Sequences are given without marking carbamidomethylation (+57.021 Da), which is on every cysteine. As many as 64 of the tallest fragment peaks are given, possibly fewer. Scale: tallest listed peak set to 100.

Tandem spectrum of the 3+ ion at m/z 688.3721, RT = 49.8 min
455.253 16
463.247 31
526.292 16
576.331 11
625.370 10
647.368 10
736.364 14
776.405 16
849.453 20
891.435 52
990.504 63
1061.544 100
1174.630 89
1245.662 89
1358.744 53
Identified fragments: y4 463.25, y5 576.33, y6 647.37, y7 776.41, y8 891.44, y9 990.50, y10 1061.54, y11 1174.63, y12 1245.66, y13 1358.74
Best hit: TYVGAAAALALAVDEALHLGH
Match confidence: confident
PTMs: none | Formula: C93H147N25O28 | Precursor error: +4.7 ppm | Matched intensity: 87% | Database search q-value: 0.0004 | Peptide ends: one end was not made by the enzyme | Residues whose order the peaks leave open: T1-A8, H18-H21

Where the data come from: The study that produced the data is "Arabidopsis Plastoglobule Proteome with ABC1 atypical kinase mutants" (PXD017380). The biological material was derived from Arabidopsis thaliana. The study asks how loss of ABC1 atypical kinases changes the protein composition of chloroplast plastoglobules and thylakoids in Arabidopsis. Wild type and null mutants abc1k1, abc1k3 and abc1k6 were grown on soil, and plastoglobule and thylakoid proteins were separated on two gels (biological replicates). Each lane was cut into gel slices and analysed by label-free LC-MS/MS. Sample conditions: strain: Col-0; time: 2.5 weeks growth; medium: soil, 16 hour photoperiod. The proteins underwent trypsin digestion. Mass spectrometer: Q Exactive.